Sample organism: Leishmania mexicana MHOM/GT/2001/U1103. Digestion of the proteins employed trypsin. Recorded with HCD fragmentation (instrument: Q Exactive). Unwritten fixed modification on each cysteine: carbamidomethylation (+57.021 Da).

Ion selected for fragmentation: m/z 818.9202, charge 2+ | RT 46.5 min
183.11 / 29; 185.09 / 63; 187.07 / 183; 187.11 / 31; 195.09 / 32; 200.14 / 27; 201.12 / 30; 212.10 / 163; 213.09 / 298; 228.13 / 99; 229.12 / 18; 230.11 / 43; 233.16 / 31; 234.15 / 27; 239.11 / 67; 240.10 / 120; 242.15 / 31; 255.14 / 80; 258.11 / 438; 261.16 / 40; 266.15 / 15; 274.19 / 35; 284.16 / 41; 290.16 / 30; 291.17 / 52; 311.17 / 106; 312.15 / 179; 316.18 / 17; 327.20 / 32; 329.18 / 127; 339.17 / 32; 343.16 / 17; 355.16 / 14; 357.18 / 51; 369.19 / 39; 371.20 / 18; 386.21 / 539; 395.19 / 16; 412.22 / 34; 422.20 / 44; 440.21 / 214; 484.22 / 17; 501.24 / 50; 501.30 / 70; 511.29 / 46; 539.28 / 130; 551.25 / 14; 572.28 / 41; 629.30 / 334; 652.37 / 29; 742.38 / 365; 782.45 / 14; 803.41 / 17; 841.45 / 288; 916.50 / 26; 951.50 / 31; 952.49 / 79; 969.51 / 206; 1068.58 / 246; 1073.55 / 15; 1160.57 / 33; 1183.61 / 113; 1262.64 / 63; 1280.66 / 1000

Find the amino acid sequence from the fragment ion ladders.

Precursor m/z 818.9202 at 2+ works out to 1635.826 Da neutral mass.

Reading the y ions from the C-terminus, with water plus a proton (19.018) as the start:
y? 386.21: +367.19 = a gap of unknown composition
y? 501.24: +115.03 = D
y? 572.28: +71.04 = A
y? 629.30: +57.02 = G
y? 742.38: +113.08 = L/I
y? 841.45: +99.07 = V
y? 969.51: +128.06 = Q
y? 1068.58: +99.07 = V
y? 1183.61: +115.03 = D
y? 1280.66: +97.05 = P
Whole peptide (MH+) minus the last y ion: 356.17 = a gap of unknown composition

Series: b; read from: N-terminus; start: a proton (1.007):
b? 187.07: +186.06 = a gap that may be W, or A + D, or E + G (this step gives no order)
b? 258.11: +71.04 = A
b? 357.18: +99.07 = V

These steps get as far as <186.06>AVPDVQVLGAD<367.19>, leaving the gaps open. Read L as L or I.

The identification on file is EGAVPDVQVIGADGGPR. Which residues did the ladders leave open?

186.06 Da is EG, whose residues add up to 186.064.
367.19 Da is GGPR, whose residues add up to 367.197.
Its calculated mass is 1635.822 Da, and the precursor gives 1635.826.

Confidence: very strong
Fragment ions:
mz,ion
386.21,y4
501.24,y5
572.28,y6
629.30,y7
742.38,y8
841.45,y9
969.51,y10
1068.58,y11
1183.61,y12
1280.66,y13
187.07,b2
258.11,b3
357.18,b4
255.14,y2-NH3
369.19,y4-NH3
484.22,y5-NH3
412.22,y9-H2O++
951.50,y10-H2O
952.49,y10-NH3
1262.64,y13-H2O
240.10,b3-H2O
339.17,b4-H2O
551.25,b6-H2O
230.11,a3
329.18,a4
185.09,int PD-CO
200.14,int VQ-CO
212.10,int GGP
213.09,int PD
228.13,int VQ
242.15,int IGA
312.15,int VPD
327.20,int VQV
343.16,int DVQ
440.21,int PDVQ
539.28,int PDVQV
652.37,int PDVQVI